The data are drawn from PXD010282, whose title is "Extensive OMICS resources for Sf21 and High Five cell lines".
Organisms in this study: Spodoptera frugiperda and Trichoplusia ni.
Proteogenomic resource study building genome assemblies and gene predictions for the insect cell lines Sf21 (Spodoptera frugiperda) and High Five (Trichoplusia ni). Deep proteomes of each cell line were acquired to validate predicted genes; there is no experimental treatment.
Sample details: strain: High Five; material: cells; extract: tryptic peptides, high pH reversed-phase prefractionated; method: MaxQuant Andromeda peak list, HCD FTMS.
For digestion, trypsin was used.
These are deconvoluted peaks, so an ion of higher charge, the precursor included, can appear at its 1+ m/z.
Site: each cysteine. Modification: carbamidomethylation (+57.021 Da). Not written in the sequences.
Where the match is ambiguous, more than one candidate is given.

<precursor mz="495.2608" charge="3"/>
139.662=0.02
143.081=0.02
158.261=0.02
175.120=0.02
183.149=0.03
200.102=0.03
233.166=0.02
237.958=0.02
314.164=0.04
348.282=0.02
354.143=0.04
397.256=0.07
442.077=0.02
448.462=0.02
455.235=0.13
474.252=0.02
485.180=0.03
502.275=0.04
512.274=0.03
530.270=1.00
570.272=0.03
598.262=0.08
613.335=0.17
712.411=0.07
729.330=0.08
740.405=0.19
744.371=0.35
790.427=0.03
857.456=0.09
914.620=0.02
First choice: RGTTGGPLMTDHLK 0.90
Modifications: none; Elemental formula: C62H106N20O20S; Bonds covered: 5 of 13; From protein: Uncharacterized protein LOC113505135 (LOC113505135, A0A7E5WSA1); Organism: Trichoplusia ni; Neutral mass: 1482.761 Da
Marked peaks:
139.662=0.02 = ?
143.081=0.02 = ?
158.261=0.02 = ?
175.120=0.02 = ?
183.149=0.03 = ?
200.102=0.03 = b4-NH3(2+)
233.166=0.02 = ?
237.958=0.02 = ?
314.164=0.04 = b7(2+)
348.282=0.02 = ?
354.143=0.04 = TDH internal
397.256=0.07 = y3
442.077=0.02 = ?
448.462=0.02 = ?
455.235=0.13 = b5-H2O
474.252=0.02 = ?
485.180=0.03 = MTDH internal
502.275=0.04 = a6
512.274=0.03 = ?
530.270=1.00 = b6
570.272=0.03 = ?
598.262=0.08 = ?
613.335=0.17 = y5
712.411=0.07 = a8
729.330=0.08 = ?
740.405=0.19 = b8
744.371=0.35 = y6
790.427=0.03 = ?
857.456=0.09 = y7
914.620=0.02 = ?